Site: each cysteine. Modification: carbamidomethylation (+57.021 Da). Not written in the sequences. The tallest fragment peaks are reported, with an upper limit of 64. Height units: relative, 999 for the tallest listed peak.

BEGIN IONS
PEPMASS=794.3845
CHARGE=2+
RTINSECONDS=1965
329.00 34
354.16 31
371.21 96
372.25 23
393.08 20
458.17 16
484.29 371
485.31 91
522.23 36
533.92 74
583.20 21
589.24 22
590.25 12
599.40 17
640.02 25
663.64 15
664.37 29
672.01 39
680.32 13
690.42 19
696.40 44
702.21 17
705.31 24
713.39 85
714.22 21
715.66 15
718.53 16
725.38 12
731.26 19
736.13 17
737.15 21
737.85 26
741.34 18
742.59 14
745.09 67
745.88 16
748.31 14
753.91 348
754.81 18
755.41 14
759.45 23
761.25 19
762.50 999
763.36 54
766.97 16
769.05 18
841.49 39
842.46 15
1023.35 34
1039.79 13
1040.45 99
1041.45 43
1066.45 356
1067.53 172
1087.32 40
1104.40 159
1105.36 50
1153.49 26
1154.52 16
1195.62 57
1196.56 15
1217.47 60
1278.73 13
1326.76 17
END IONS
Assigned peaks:
* 371.21 = y(3)
* 484.29 = y(4)
* 713.39 = y(6)
* 841.49 = y(7)
* 1066.45 = y(9)
* 533.92 = y(9) 2+
* 1195.62 = y(10)
* 522.23 = b(4)
* 1104.40 = b(9)
* 1217.47 = b(10)
* 354.16 = y(3)-NH3
* 696.40 = y(6)-NH3
* 1087.32 = b(9)-NH3
* 372.25 = y(3) 13C
* 485.31 = y(4) 13C
* 714.22 = y(6) 13C
* 842.46 = y(7) 13C
* 1067.53 = y(9) 13C
* 1105.36 = b(9) 13C
* 1196.56 = y(10) 13C
Rank 1: NM[+15.9949]MEPQKNDIPVR, 70%; alternatively NMM[+15.9949]EPQKNDIPVR, 30%
The site of the modification is ambiguous.
Protein match: Flagellar attachment zone protein 1 conserved domain-containing protein (TCDM_05004, V5AZQ0); Protein positions: 585-597; Measured neutral mass: 1586.754 Da

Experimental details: In terms of species, the sample is from Trypanosoma cruzi Dm28c. Recorded for this sample: strain: Dm28c; genotype: wild type. The digestion used trypsin. Instrument of acquisition: LTQ Orbitrap XL ETD. Fragments were measured at unit resolution, so match them within 0.5 m/z.